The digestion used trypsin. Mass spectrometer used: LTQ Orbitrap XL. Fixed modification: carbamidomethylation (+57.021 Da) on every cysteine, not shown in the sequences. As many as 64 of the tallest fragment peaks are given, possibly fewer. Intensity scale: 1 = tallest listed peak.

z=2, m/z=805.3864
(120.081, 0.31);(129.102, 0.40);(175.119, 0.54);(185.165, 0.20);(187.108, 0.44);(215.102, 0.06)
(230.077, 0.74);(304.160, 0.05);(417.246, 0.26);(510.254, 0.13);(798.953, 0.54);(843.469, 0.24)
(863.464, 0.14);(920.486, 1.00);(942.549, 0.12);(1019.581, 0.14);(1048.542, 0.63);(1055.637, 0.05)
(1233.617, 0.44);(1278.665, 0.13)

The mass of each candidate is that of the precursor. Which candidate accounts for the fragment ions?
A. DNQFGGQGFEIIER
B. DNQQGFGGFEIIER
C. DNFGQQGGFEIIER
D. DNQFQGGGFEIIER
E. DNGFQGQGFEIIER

Choose C, DNFGQQGGFEIIER. The b and y ions that match come to 6 for A, 6 for B, 8 for C, 6 for D and 6 for E.

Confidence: secure, 99%
Assigned peaks: 120.081 = F immonium | 175.119 = y1+ | 230.077 = b2+ | 304.160 = y2+ | 417.246 = y3+ | 863.464 = y7+ | 920.486 = y8+ | 1048.542 = y9+ | 1233.617 = y11+